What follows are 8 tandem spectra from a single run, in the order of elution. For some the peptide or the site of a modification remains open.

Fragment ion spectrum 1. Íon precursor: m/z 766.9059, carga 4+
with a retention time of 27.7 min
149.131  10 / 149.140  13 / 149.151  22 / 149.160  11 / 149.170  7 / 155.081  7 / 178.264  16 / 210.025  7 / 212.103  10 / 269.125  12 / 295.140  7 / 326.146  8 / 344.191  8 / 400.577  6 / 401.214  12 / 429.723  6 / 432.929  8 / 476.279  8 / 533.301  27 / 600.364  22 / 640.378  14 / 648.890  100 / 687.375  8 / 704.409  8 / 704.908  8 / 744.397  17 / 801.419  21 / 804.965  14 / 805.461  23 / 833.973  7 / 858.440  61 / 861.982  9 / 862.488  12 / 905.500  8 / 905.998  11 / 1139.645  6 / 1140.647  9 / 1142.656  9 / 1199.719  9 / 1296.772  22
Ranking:
#1 (+304.21)-GGGGPGGGGPGGGGASGGPSQPPGGGGPGIRK(+304.21) with an M+1 precursor, 0.90
Formula: C116[13C]14H209N39[15N]4O42; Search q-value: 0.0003; Protein: Far upstream element-binding protein 2 (Khsrp, Q3U0V1)
Matched peaks:
1199.719	y10
600.364	y10++
400.577	y10+++
1296.772	y11
648.890	y11++
432.929	y11+++
804.965	y14++
861.982	y16++
905.500	y17++
476.279	b3
533.301	b4
687.375	b6
744.397	b7
801.419	b8
858.440	b9
640.378	y11-NH3++
704.409	y12-NH3++
155.081	GP internal
212.103	GGP internal
269.125	GGGP internal
326.146	PGGGG internal
704.908	y12-NH3++ 13C
805.461	y14++ 13C
862.488	y16++ 13C
905.998	y17++ 13C

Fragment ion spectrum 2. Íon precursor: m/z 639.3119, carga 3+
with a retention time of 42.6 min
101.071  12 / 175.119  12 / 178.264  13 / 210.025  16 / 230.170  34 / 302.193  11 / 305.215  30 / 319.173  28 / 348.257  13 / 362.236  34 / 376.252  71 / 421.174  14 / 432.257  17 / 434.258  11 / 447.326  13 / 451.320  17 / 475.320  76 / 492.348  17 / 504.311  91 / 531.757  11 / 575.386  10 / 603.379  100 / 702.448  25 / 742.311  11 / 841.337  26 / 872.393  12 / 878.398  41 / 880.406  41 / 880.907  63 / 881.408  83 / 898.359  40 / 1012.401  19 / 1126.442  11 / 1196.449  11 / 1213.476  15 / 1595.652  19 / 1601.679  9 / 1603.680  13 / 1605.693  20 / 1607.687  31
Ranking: no reliable match

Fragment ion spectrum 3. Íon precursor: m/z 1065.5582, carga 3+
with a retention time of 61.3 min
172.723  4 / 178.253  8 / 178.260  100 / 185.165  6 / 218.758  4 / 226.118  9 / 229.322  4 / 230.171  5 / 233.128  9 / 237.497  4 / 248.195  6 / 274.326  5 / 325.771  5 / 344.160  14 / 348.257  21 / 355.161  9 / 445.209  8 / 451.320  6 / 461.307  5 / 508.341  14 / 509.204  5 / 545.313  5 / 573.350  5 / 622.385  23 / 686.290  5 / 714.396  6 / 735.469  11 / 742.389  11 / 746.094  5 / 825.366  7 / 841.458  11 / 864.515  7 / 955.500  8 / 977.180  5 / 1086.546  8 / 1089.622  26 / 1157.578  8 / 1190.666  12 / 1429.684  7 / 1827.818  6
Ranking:
#1 IVQTYHVNMAGTNPYTTITPQEINGK(+304.21), 0.99
Formula: C135[13C]7H225N35[15N]2O44S; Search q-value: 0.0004; Protein: Alpha-actinin-1 (Actn1, Q7TPR4)
Matched peaks:
451.320	y1
508.341	y2
622.385	y3
735.469	y4
864.515	y5
1089.622	y7
545.313	y7++
1190.666	y8
742.389	b6
841.458	b7
955.500	b8
1086.546	b9
1157.578	b10
1429.684	b13
185.165	a2
714.396	a6
355.161	PQE internal

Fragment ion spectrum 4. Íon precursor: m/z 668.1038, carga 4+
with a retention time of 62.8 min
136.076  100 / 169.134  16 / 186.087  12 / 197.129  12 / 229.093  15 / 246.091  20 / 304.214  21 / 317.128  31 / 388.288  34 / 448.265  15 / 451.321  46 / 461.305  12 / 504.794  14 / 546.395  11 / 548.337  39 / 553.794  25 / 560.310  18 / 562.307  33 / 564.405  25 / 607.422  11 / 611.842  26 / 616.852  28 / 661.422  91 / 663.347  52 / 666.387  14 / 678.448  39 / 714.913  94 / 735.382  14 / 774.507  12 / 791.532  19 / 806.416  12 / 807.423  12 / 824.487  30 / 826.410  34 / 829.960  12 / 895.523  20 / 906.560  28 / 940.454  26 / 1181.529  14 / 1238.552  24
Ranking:
#1 RLETYYNATEPVISFYDK(+304.21)R, 0.99
Formula: C116[13C]7H186N28[15N]2O36; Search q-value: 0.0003; Protein: Adenylate kinase isoenzyme 1 (Ak1, Q9R0Y5)
Matched peaks:
607.422	y2
304.214	y2++
560.310	y6++
616.852	y7++
666.387	y8++
714.913	y9++
829.960	y11++
663.347	b5
826.410	b6
940.454	b7
136.076	imm Y

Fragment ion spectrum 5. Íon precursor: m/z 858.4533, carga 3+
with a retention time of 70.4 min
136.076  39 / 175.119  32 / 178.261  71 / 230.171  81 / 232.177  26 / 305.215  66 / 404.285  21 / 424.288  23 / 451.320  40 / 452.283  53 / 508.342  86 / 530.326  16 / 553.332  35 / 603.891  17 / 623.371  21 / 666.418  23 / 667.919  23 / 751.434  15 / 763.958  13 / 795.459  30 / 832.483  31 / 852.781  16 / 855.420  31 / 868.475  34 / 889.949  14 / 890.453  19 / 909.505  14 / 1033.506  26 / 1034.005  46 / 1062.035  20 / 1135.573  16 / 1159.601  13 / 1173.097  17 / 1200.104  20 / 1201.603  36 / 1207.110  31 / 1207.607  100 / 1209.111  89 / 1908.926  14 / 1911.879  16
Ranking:
#1 (+304.21)-FTIENEGTYTVQIQDGK(+304.21) with a sodium ion in place of a proton (+21.982 Da); the site is not settled, 0.90
Protein: Myomesin 2 (Myom2, Q14BI5)
Matched peaks:
451.320	y1
508.342	y2
623.371	y3
751.434	y4
889.949	y13++
452.283	b1
553.332	b2
666.418	b3
795.459	b4
909.505	b5
424.288	a1
852.781	precursor-NH3+++
136.076	imm Y
305.215	whole tag
890.453	y13++ 13C

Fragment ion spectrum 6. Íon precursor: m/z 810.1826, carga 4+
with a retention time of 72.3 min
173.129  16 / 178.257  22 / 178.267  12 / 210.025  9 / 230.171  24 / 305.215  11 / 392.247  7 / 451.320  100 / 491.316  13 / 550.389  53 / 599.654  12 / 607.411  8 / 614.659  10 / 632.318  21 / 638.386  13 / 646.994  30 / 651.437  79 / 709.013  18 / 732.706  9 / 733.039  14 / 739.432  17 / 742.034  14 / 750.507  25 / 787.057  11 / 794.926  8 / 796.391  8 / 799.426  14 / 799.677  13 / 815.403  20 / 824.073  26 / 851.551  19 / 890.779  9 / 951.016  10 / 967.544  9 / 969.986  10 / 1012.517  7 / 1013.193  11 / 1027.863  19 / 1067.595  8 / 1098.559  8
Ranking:
#1 (+304.21)-SVFTVEGAEK(+304.21)EDEGVYTVTVK(+304.21), carrying a calcium ion in place of two protons (+37.947 Da) at an undetermined site, 0.90
Protein: Myosin-binding protein C, cardiac-type (Mybpc3, O70468)
Matched peaks:
451.320	y1
550.389	y2
651.437	y3
750.507	y4
851.551	y5
392.247	b1
491.316	b2
638.386	b3
739.432	b4
967.544	b6
969.986	b12++
305.215	whole tag

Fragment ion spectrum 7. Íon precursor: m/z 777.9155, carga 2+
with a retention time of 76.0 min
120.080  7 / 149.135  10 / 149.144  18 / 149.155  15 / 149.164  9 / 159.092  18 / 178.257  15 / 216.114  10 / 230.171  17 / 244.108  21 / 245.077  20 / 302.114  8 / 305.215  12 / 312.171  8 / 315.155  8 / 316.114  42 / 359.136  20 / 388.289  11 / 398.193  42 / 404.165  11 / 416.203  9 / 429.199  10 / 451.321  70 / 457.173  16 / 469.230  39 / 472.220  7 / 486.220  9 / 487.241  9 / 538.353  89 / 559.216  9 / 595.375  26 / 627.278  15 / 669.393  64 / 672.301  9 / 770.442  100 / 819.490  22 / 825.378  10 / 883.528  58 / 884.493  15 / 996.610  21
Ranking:
#1 GWDEALLTMSK(+304.21), 0.99
Formula: C63[13C]7H112N14[15N]2O21S; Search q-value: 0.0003; Protein: Peptidyl-prolyl cis-trans isomerase FKBP3 (Fkbp3, Q62446)
Matched peaks:
451.321	y1
538.353	y2
669.393	y3
770.442	y4
883.528	y5
996.610	y6
244.108	b2
359.136	b3
559.216	b5
672.301	b6
216.114	a2
245.077	DE internal
302.114	WD internal
316.114	DEA internal
429.199	DEAL internal
159.092	imm W
305.215	whole tag

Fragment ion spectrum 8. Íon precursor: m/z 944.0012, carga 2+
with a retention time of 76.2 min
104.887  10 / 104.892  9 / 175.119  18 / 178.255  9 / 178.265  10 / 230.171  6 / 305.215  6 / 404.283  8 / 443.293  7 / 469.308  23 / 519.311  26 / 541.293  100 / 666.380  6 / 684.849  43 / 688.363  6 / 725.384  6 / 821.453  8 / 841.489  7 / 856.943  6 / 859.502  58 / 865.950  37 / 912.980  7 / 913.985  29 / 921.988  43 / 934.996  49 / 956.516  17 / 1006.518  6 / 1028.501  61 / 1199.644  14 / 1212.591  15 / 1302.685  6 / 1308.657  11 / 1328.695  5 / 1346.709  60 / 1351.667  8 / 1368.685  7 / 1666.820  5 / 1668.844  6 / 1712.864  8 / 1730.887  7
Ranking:
#1 (+304.21)-VDFPQDQLATLTGR, carrying a sodium ion in place of a proton (+21.982 Da) at an undetermined site, 0.40
Matched peaks:
175.119	y1
859.502	y8
1199.644	y11
1346.709	y12
404.283	b1
541.293	b2
688.363	b3
1028.501	b6
841.489	y8-H2O
956.516	y9-H2O
1328.695	y12-H2O
934.996	precursor-H2O++
305.215	whole tag

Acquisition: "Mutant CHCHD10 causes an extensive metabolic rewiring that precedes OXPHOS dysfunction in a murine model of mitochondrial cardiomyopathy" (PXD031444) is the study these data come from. The material is from Mus musculus. Sample conditions: material: heart. Digested with trypsin. For these measurements the instrument was Orbitrap Fusion Lumos and fragmentation was done by HCD.